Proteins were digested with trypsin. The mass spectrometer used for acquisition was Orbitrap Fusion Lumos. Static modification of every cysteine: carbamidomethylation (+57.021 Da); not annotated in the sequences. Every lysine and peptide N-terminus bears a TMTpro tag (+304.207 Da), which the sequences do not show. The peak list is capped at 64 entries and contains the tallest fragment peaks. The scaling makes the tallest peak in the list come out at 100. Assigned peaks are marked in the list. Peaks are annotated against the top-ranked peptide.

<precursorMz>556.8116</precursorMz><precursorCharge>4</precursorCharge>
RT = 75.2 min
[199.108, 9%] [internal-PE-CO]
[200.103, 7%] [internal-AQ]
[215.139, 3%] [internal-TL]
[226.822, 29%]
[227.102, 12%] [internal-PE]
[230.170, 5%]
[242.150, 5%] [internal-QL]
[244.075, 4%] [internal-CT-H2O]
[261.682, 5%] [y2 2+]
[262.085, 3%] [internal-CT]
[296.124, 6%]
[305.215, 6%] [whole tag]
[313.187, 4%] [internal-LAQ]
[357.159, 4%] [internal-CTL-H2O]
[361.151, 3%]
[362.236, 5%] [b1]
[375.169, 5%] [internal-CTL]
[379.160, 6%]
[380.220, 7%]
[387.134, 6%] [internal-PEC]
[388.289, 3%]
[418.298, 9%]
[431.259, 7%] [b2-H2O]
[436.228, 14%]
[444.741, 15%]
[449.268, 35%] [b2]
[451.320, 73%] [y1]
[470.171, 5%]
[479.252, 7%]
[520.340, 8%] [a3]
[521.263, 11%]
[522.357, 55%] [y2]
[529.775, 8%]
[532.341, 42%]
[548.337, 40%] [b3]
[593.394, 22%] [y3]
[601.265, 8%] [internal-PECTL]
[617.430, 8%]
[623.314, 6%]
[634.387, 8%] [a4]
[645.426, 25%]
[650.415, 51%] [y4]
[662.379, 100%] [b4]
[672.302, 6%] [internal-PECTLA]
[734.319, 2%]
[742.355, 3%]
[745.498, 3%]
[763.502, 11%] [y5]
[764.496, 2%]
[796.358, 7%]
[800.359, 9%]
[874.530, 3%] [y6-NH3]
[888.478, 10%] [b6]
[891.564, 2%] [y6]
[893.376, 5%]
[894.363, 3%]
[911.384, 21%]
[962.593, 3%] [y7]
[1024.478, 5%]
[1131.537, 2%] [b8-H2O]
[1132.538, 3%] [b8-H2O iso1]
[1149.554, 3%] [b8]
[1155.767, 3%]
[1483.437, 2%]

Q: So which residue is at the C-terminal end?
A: K (lysine).

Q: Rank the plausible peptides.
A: GSVNPECTLAQLGAAK
Match confidence: 0.99
Alternative assignments: none found